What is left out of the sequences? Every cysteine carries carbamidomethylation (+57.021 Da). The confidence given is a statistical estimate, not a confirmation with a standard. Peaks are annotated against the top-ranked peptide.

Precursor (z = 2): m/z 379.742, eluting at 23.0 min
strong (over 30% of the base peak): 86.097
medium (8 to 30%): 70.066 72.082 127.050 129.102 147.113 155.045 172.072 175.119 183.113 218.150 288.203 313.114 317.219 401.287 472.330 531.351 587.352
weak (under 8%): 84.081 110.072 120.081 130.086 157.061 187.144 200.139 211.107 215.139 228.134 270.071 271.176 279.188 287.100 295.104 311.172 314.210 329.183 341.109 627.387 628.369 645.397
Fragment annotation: y1 +K = 147.113 | y2 +A = 218.150 | y3 +V = 317.219 | y5 +TL = 531.351 | y6 +N = 645.397 | b2 +LN = 228.134 | b3 +T = 329.183 | y1-H2O = 129.102 | y1-NH3 = 130.086 | y6-H2O = 627.387 | y6-NH3 = 628.369 | b2-NH3 = 211.107 | b3-H2O = 311.172 | a2 = 200.139 | int(TL-CO) = 187.144 | int(TL) = 215.139 | int(TLV) = 314.210 | imm. V = 72.082 | imm. K-NH3 = 84.081 | imm. L/I = 86.097
Top hit: LNTLVAK
ID confidence: confident, 99%
Chemical formula: C34H63N9O10
Bonds covered: 6 of 6
Protein: Lipoprotein (FRAAL1402, Q0RQW2)
Measured neutral mass: 757.469 Da

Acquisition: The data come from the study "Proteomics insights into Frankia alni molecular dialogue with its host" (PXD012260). Species sampled: Frankia alni ACN14a. Sample conditions: strain: ACN14a. Peptides were produced with trypsin as the protease. Instrument = Q Exactive.